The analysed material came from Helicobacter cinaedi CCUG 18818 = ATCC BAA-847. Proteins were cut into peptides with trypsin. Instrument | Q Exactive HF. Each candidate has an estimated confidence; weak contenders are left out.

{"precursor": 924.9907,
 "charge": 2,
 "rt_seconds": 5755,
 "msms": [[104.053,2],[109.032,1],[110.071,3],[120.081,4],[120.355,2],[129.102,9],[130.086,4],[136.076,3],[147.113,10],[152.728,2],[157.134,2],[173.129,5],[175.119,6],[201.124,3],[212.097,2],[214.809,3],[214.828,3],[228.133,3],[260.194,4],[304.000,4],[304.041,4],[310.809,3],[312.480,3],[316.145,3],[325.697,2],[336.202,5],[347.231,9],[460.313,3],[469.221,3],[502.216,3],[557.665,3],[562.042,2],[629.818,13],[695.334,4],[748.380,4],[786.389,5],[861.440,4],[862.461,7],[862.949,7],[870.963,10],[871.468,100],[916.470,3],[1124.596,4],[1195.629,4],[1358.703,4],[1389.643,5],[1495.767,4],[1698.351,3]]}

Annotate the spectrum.
imm M 104.053; imm H 110.071; imm F 120.081; y1-H2O 129.102; y1-NH3 130.086; imm Y 136.076; y1 147.113; y2 260.194; b3-H2O 336.202; y3 347.231; y4 460.313; b11 2+ 629.818; b12 2+ 695.334; y13 2+ 748.380; b14-H2O 2+ 786.389; p-NH3 2+ 916.470; y10 1124.596; y11 1195.629; y12 1358.703; b12 1389.643; y13 1495.767

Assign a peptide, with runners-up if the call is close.
KPQHYAFSLGEMISLK
Posterior probability: 0.99
Not ruled out: none